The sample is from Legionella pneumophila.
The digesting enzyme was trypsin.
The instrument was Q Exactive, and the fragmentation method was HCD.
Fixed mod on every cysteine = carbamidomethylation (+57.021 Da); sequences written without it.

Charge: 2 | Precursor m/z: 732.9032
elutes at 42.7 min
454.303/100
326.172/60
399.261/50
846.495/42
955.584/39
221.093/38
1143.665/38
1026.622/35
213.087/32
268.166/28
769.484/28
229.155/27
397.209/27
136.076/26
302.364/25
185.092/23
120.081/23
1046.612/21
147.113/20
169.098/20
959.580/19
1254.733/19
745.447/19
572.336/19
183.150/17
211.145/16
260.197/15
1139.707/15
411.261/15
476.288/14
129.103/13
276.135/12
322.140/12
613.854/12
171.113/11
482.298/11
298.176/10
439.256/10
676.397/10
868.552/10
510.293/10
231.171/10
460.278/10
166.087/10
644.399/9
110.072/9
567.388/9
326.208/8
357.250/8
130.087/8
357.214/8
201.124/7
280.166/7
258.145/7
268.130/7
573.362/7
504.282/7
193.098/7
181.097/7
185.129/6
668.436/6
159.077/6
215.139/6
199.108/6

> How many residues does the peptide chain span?
14 residues in total.

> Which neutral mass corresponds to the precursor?
The value is 1463.792 Da, the product of (m/z − 1.00728) and 2.

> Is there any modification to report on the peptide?
No, there is none to report.

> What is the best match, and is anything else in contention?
{"YGTPSITTALAELK": 0.99}

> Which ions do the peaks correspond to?
y1 at 147.113; y2 at 260.197; y4 at 460.278; y5 at 573.362; y6 at 644.399; y7 at 745.447; y8 at 846.495; y9 at 959.580; y10 at 1046.612; y11 at 1143.665; y11 2+ at 572.336; b2 at 221.093; b3 at 322.140; y1-H2O at 129.103; y1-NH3 at 130.087; y12-H2O 2+ at 613.854; a2 at 193.098; internal-PSI-H2O at 280.166; internal-PSI at 298.176; internal-TALA at 357.214; Y immonium at 136.076
Looks chimeric with: LPDLASVTTLPPIK (2+, m/z 732.94): b2 at 211.145; b3 at 326.172; y3 at 357.250; b4 at 439.256; y4 at 454.303; b5 at 510.293; y5 at 567.388; y6 at 668.436; y7 at 769.484; y8 at 868.552; y9 at 955.584; y10 at 1026.622; y11 at 1139.707; y12 at 1254.733